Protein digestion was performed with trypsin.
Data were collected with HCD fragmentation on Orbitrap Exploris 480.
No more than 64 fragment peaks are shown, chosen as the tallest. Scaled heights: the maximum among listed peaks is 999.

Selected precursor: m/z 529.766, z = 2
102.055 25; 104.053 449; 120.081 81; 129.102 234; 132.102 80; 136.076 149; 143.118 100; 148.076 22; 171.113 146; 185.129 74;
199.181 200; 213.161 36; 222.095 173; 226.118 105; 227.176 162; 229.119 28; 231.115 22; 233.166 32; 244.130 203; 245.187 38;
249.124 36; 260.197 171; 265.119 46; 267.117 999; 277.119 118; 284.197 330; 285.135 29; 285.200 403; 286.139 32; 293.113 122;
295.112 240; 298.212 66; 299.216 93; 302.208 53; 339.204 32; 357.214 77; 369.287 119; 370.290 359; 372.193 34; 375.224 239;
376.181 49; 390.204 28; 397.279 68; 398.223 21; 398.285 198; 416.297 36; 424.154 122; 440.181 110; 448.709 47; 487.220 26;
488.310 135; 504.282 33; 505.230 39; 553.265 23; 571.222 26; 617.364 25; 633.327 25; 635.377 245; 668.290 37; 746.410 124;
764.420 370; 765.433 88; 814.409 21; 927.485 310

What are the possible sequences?
- MYEFIDKL | 99%

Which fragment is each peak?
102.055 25 [imm E]; 104.053 449 [imm M]; 120.081 81 [imm F]; 129.102 234 [?]; 132.102 80 [y(1)+]; 136.076 149 [imm Y]; 143.118 100 [?]; 148.076 22 [?]; 171.113 146 [?]; 185.129 74 [?];
199.181 200 [?]; 213.161 36 [?]; 222.095 173 [?]; 226.118 105 [?]; 227.176 162 [?]; 229.119 28 [internal ID]; 231.115 22 [?]; 233.166 32 [?]; 244.130 203 [internal DK]; 245.187 38 [?];
249.124 36 [internal EF-CO]; 260.197 171 [y(2)+]; 265.119 46 [internal YE-CO]; 267.117 999 [a(2)+]; 277.119 118 [internal EF]; 284.197 330 [?]; 285.135 29 [?]; 285.200 403 [?]; 286.139 32 [?]; 293.113 122 [internal YE];
295.112 240 [b(2)+]; 298.212 66 [?]; 299.216 93 [?]; 302.208 53 [?]; 339.204 32 [?]; 357.214 77 [y(3)-H2O+]; 369.287 119 [?]; 370.290 359 [?]; 372.193 34 [internal EFI-H2O]; 375.224 239 [y(3)+];
376.181 49 [?]; 390.204 28 [internal EFI]; 397.279 68 [?]; 398.223 21 [?]; 398.285 198 [?]; 416.297 36 [?]; 424.154 122 [b(3)+]; 440.181 110 [internal YEF]; 448.709 47 [?]; 487.220 26 [?];
488.310 135 [y(4)+]; 504.282 33 [internal FIDK]; 505.230 39 [internal EFID]; 553.265 23 [internal YEFI]; 571.222 26 [b(4)+]; 617.364 25 [y(5)-H2O+]; 633.327 25 [?]; 635.377 245 [y(5)+]; 668.290 37 [?]; 746.410 124 [y(6)-H2O+];
764.420 370 [y(6)+]; 765.433 88 [?]; 814.409 21 [?]; 927.485 310 [y(7)+]

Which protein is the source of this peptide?
Large ribosomal subunit protein uL5 (rplE, A0A1M4YYT7, Desulfofundulus australicus), residues 96 to 103; it is shared, with other genes numbering 1.